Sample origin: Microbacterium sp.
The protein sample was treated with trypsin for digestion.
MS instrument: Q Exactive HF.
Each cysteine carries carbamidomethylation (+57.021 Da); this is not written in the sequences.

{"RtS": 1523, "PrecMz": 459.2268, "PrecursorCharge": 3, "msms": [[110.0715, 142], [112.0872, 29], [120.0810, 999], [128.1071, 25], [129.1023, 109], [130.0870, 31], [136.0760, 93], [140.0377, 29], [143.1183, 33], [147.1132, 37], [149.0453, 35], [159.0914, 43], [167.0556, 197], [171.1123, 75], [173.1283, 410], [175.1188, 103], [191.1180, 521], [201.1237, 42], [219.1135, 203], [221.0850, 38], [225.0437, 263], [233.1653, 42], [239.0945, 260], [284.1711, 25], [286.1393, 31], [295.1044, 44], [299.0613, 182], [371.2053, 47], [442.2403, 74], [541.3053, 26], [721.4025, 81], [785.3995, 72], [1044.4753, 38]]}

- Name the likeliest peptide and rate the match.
  AFLGDSPM(+15.99)VASHK (0.99)

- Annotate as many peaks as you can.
  120.0810,immonium F
191.1180,a2
219.1135,b2
110.0715,immonium H
129.1023,y1-H2O
721.4025,y7-CH4SO
171.1123,internal-LG
442.2403,y4
785.3995,y7
371.2053,y3
1044.4753,y10
147.1132,y1
143.1183,internal-LG-CO
286.1393,internal-LGD
130.0870,y1-NH3
541.3053,y5
284.1711,y2

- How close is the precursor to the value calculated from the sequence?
  The theoretical m/z is 459.2273, which gives an error of -1.2 ppm.

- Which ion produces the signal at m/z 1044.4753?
  That peak, m/z 1044.4753, is y10: the last 10 residues (GDSPMVASHK), charge 1+.

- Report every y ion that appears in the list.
  y1, y2, y3, y4, y5, y7 and y10.

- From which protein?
  Histidine ammonia-lyase (hutH, A0AAJ6ANP9, Microbacterium maritypicum), residues 263 to 275.